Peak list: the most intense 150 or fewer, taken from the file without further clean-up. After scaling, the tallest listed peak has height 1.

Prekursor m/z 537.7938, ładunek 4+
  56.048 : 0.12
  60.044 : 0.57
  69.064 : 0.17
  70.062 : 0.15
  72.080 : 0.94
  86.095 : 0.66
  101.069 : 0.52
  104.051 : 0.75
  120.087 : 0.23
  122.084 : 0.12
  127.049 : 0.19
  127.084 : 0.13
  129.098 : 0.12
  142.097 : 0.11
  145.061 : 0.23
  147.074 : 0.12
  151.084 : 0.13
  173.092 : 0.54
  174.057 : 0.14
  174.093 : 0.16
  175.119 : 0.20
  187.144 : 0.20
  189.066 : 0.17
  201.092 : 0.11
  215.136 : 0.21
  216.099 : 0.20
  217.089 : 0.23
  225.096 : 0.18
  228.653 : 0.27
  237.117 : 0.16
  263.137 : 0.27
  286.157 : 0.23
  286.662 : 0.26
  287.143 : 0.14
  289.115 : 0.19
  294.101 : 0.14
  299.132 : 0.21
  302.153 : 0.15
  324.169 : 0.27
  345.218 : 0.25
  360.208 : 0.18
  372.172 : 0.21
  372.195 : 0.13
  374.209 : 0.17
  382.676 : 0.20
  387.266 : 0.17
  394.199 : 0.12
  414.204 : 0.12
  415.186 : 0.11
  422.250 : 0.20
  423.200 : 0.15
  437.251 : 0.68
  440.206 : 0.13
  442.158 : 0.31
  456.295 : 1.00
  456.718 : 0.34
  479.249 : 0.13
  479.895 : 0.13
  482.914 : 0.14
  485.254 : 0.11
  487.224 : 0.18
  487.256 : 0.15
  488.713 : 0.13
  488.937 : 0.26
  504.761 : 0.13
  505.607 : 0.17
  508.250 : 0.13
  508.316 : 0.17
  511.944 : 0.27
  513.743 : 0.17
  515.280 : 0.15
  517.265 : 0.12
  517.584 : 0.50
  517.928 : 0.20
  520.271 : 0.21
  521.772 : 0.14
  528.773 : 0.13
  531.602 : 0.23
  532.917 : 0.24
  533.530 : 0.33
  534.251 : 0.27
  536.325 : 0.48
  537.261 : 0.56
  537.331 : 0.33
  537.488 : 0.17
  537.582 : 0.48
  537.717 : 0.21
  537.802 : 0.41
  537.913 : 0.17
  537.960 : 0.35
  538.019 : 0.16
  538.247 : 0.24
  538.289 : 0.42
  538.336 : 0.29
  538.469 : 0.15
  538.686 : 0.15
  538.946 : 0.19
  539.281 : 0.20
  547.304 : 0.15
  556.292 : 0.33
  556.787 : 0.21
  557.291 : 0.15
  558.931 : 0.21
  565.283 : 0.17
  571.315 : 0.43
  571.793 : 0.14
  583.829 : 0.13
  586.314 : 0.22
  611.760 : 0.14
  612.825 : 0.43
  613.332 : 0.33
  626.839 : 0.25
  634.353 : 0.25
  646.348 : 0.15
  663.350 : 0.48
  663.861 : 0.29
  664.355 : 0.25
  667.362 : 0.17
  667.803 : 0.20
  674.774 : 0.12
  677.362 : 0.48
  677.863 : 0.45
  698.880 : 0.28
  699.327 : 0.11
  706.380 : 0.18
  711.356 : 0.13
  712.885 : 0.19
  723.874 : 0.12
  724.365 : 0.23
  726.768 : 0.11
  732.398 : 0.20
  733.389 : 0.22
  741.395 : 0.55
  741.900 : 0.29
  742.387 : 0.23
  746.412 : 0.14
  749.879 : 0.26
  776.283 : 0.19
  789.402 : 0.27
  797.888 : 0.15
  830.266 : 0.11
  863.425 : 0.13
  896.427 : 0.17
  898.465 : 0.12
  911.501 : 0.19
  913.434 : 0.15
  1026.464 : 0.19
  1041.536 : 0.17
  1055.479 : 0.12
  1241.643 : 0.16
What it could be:
* SHVIVMGATNRPNSIDPALR (confidence 0.90)
Calculated monoisotopic mass: 2147.1270 Da
Intensity explained: 28%
Cleavages seen: 10 of 19
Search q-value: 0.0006
Source protein: Cell division cycle protein 48-like protein (L484_014570, W9RIC2)
Location: 352-371
Observed mass: 2147.146 Da
Stretches of unproven order: S1-H2, V5-M6, N10-I15, P17-L19
Fragment ions: y4 (456.295); imm(V) (72.080); imm(M) (104.051); b4 (437.251); imm(L/I) (86.095); a1 (60.044); y14²⁺ (741.395); y12²⁺ (677.362); y12²⁺ 13C (677.863); y5 (571.315); parent-NH3⁴⁺ (533.530); y14²⁺ 13C (741.900); y4²⁺ (228.653); b15²⁺ (789.402); b3 (324.169); y11²⁺ (626.839); b14-NH3²⁺ (724.365); y14-H2O²⁺ (732.398); y1 (175.119); y13²⁺ (712.885); b2 (225.096); b7-H2O (706.380); b6 (667.362); imm(P) (70.062); b14-H2O²⁺ (723.874)

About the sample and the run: The material is from Morus alba. Sample details: material: suspension culture cells; extract: total protein, phenol extraction, tryptic digest. Proteolytic enzyme: trypsin. The measurements used 6550 iFunnel Q-TOF LC/MS as the mass spectrometer and CID for fragmentation.